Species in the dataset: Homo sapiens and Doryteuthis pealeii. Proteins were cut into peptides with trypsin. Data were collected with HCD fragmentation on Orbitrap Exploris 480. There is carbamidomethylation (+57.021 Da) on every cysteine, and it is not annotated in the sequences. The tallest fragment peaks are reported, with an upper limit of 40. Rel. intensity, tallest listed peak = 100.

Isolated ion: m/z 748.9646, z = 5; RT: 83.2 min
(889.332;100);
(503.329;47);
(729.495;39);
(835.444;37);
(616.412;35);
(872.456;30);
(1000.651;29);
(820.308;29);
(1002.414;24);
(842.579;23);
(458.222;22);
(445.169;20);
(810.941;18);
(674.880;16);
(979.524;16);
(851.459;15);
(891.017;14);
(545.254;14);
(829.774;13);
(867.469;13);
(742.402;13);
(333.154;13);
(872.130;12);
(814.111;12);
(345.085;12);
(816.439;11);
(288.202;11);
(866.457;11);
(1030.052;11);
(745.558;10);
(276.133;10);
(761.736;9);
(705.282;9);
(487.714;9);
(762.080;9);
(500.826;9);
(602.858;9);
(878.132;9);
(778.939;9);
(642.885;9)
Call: KESESCDCLQGFQLTHSLGGGTGSGM[+15.9949]GTLLISKIR
Posterior probability: 0.90
Mods: oxidation on M26
Formula: C155H258N46O55S3
Error: -2.7 ppm
Share of listed intensity explained: 49%
Bond coverage: 14 of 34
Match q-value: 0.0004
Observed mass: 3739.787 Da
Order not fixed by the main ion series: K1-L9, F12-L14, H16-L18, G19-T22, G23-S24, G25-M26, G27-T28, S32-K33, I34-R35
Matched peaks: 288.20 = y2 +IR | 503.33 = y4 +SK | 616.41 = y5 +I | 729.50 = y6 +L | 842.58 = y7 +L | 1000.65 = y9 +GT | 500.83 = y9 2+ | 602.86 = y11 2+ +GM[+15.9949] | 674.88 = y13 2+ +GS | 810.94 = y17 2+ | 979.52 = y20 2+ +HSL | 1030.05 = y21 2+ +T | 816.44 = y24 3+ +FQL | 835.44 = y25 3+ +G | 878.13 = y26 3+ +Q | 642.89 = y13-CH4SO 2+ | 778.94 = y17-CH4SO 2+ | 745.56 = parent-NH3 5+ | 276.13 = FQ internal | 333.15 = QGF internal